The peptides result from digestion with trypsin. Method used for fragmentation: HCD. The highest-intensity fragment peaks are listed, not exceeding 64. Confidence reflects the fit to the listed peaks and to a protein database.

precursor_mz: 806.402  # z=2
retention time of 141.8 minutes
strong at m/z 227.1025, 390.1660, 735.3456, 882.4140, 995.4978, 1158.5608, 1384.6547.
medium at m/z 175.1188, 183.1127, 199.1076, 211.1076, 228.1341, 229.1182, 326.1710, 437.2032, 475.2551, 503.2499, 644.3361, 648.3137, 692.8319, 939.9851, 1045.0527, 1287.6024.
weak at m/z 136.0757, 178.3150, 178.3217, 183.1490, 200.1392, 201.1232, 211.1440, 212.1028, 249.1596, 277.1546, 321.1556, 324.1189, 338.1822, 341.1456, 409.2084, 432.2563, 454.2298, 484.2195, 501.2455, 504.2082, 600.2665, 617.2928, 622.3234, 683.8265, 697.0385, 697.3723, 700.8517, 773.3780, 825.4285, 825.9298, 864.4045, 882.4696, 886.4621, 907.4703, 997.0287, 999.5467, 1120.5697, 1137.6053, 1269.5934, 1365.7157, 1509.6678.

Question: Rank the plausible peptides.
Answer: LNPEYIFSFYYR [90%]

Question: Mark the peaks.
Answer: 175.1188 = y1+; 338.1822 = y2+; 501.2455 = y3+; 648.3137 = y4+; 735.3456 = y5+; 882.4140 = y6+; 995.4978 = y7+; 1158.5608 = y8+; 1287.6024 = y9+; 1384.6547 = y10+; 692.8319 = y10++; 228.1341 = b2+; 454.2298 = b4+; 617.2928 = b5+; 321.1556 = y2-NH3+; 484.2195 = y3-NH3+; 864.4045 = y6-H2O+; 1269.5934 = y9-H2O+; 683.8265 = y10-H2O++; 211.1076 = b2-NH3+; 437.2032 = b4-NH3+; 600.2665 = b5-NH3+; 200.1392 = a2+; 199.1076 = internal PE-CO; 212.1028 = internal NP; 227.1025 = internal PE; 249.1596 = internal YI-CO; 277.1546 = internal YI; 341.1456 = internal NPE; 390.1660 = internal PEY; 503.2499 = internal PEYI; 504.2082 = internal NPEY; 136.0757 = imm Y

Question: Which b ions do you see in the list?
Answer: b2, b4 and b5.

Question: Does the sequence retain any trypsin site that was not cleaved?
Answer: Count: 0.

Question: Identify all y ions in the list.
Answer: y1, y2, y3, y4, y5, y6, y7, y8, y9 and y10.

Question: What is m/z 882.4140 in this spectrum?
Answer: At m/z 882.4140 the ion is y6+, which denotes the last 6 residues (FSFYYR), charge 1+.